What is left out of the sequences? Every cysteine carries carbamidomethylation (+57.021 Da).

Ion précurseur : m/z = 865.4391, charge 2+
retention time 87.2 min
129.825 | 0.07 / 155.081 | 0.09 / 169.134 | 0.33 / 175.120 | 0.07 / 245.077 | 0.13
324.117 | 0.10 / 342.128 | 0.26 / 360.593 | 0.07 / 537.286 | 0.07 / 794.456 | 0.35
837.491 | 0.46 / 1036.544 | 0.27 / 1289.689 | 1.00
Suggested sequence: EDPVPGVTGELVSGAFR (90%)
Share of listed intensity explained: 59%
From protein: UDP-N-acetylmuramate--L-alanine ligase (murC, A0AAD3X627)
Protein positions: 397-413
Fragment ions: 155.081 is int. PG, 175.120 is y_1, 245.077 is b_2, 324.117 is b_3-H2O, 342.128 is b_3, 1036.544 is y_10, 1289.689 is y_13

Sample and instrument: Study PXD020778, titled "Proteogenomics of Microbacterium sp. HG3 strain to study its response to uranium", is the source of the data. The specimen is from Microbacterium sp. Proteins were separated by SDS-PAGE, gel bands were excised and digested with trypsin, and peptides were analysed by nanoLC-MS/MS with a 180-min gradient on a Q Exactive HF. The proteins underwent trypsin digestion. The instrument used was Q Exactive HF.